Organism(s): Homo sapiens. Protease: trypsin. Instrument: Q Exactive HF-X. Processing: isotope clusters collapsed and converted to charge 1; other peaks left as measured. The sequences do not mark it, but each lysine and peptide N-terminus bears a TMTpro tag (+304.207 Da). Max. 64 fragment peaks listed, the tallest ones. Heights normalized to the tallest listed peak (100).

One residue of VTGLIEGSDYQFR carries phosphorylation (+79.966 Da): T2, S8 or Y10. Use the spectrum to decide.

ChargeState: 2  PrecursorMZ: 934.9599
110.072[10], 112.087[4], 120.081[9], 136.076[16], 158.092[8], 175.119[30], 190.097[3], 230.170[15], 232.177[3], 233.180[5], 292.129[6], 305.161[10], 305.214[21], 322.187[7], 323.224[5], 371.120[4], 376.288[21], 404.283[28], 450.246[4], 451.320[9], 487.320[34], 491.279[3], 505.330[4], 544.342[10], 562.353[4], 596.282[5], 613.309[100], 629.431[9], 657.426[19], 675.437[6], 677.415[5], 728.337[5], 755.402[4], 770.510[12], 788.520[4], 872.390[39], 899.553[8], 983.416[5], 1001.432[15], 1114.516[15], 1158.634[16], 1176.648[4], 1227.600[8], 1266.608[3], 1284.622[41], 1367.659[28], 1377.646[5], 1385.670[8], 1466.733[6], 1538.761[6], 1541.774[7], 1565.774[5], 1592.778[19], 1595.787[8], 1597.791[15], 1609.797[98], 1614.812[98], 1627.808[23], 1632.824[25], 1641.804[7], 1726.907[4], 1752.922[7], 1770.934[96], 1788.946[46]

Site assignment: T2 (VT(+79.97)GLIEGSDYQFR). ion(s): y7 at 872.390, y8 at 1001.432 and y11 at 1284.622 | fits: T2 | does not fit: S8. Ion evidence (y4 at 613.309, y7 at 872.390 and y11 at 1284.622) fits T2, not Y10.

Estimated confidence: secure
Explained peaks:
- 175.119: y1 +R
- 322.187: y2 +F
- 450.246: y3 +Q
- 613.309: y4 +Y
- 728.337: y5 +D
- 872.390: y7 +GS
- 1001.432: y8 +E
- 1114.516: y9 +I
- 1227.600: y10 +L
- 1284.622: y11 +G
- 404.283: b1 +V
- 755.402: b4 +T(+79.97)GL
- 158.092: y1-NH3
- 305.161: y2-NH3
- 596.282: y4-NH3
- 983.416: y8-H2O
- 1266.608: y11-H2O
- 1367.659: y12-H3PO4
- 487.320: b2-H3PO4
- 544.342: b3-H3PO4
- 657.426: b4-H3PO4
- 770.510: b5-H3PO4
- 899.553: b6-H3PO4
- 1158.634: b9-H3PO4
- 376.288: a1
- 292.129: internal YQ
- 112.087: immonium R-NH3
- 120.081: immonium F
- 136.076: immonium Y
- 305.214: whole tag